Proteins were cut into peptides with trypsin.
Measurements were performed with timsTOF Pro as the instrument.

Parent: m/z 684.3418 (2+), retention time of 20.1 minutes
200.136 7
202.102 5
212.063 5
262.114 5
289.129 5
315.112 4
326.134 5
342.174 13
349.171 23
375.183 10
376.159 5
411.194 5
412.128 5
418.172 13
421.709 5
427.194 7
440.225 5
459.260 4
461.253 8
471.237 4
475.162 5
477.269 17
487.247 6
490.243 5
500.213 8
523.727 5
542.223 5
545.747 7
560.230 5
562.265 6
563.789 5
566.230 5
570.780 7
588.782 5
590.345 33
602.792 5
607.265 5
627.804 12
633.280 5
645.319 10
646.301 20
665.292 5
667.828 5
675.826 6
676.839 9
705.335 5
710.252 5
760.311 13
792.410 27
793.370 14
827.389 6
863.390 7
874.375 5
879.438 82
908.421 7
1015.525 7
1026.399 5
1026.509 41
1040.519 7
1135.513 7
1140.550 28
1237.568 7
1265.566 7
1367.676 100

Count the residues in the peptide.
Residues: 12.

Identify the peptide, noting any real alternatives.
{"INNFSSDIKDSK": 0.99}

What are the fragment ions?
mz,ion
200.136,a2
342.174,b3
349.171,y3
376.159,internal NNF
440.225,y8++
459.260,y4-H2O
471.237,b4-H2O
477.269,y4
562.265,y10-NH3++
570.780,y10++
590.345,y5
627.804,y11++
675.826,prec-NH3++
792.410,y7
879.438,y8
1026.509,y9
1140.550,y10
1237.568,y11-NH3
1367.676,prec

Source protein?
Plastin-2 (LOC113109190, A0A6P6Q976, Carassius auratus), residues 285 to 296 (other genes whose proteins hold it: 43).

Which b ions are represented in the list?
b3.

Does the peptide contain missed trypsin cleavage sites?
1 missed, following K9.